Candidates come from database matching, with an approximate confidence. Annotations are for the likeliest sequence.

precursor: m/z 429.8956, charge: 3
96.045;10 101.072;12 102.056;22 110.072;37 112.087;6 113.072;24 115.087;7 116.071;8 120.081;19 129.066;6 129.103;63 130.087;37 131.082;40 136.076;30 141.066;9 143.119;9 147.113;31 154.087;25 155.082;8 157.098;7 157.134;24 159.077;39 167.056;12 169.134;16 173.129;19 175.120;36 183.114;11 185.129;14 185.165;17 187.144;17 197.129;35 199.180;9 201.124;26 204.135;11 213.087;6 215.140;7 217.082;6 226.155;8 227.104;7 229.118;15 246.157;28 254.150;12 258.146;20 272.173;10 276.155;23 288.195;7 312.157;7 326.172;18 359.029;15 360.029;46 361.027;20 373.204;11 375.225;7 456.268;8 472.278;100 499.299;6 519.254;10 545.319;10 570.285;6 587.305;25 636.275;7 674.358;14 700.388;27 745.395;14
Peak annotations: 101.072 = immonium Q, 112.087 = immonium R-NH3, 131.082 = a1, 159.077 = b1, 175.120 = y1, 272.173 = y2, 472.278 = b4, 499.299 = y4, 674.358 = b6
Top hit: [+57.0215]-TTVLAMDQVPR 85%; alternatively something unlisted 15%
Mods: carbamidomethylation on the N-terminus
Bonds covered: 6 of 10
From protein: NAD(P) transhydrogenase, mitochondrial (NNT, Q13423)
Residues: 172-182
Taxon: Homo sapiens

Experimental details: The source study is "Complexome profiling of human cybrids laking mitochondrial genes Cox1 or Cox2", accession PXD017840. Species of origin: Homo sapiens. Sample conditions: run type: fraction series; strain: 143B osteosarcoma-derived cybrid; genotype: lacking mitochondrial MT-CO2 (Cox2); extract: blue-native gel slice, in-gel tryptic digest; fraction: 32. Protease for the digest: trypsin. Fragment spectra were generated by HCD and measured on Q Exactive.